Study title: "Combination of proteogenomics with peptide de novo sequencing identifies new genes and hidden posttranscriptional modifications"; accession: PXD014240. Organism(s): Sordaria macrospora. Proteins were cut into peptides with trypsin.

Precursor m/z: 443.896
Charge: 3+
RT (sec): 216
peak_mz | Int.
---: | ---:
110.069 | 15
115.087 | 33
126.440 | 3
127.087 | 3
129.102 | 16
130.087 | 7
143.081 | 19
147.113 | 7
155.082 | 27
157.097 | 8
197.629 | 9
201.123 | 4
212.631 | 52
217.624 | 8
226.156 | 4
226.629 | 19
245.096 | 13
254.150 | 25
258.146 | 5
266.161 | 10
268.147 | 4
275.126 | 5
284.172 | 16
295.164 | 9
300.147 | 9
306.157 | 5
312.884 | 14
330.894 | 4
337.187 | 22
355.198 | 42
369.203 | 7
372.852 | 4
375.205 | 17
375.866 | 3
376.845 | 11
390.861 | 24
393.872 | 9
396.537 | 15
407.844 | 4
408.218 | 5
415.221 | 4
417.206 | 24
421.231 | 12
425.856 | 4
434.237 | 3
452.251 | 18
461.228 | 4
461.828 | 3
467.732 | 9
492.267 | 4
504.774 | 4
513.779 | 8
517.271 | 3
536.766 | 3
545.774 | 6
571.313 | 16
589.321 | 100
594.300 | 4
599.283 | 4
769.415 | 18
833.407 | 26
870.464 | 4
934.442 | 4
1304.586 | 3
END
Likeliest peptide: AAPGVTPM[+15.9949]PAHHK (near certain)
PTMs: oxidation on M8; Calculated mass: 1328.6659 Da; Share of listed intensity explained: 56%; Source protein: 2-methylcitrate dehydratase (SMACR_01359, A0A8S8ZW27); Location: 67-79; Neutral mass: 1328.666 Da; Peptide ends: one end was not made by the enzyme; Order taken from the database: P7-M8
Labelled peaks:
* 110.069 = imm. H
* 115.087 = a2
* 129.102 = y1-H2O
* 130.087 = y1-NH3
* 143.081 = b2
* 147.113 = y1
* 254.150 = internal-PGV
* 258.146 = internal-GVT
* 266.161 = y2-H2O
* 284.172 = y2
* 295.164 = y5²⁺
* 306.157 = internal-PAH
* 355.198 = internal-PGVT
* 396.537 = y11³⁺
* 417.206 = y7²⁺
* 421.231 = y3
* 452.251 = internal-PGVTP
* 467.732 = y8²⁺
* 492.267 = y4
* 513.779 = y10-CH4SO²⁺
* 517.271 = y9²⁺
* 536.766 = y10-H2O²⁺
* 545.774 = y10²⁺
* 589.321 = y5
* 594.300 = y11²⁺
* 599.283 = internal-PGVTPM[+15.9949]
* 833.407 = y7
* 934.442 = y8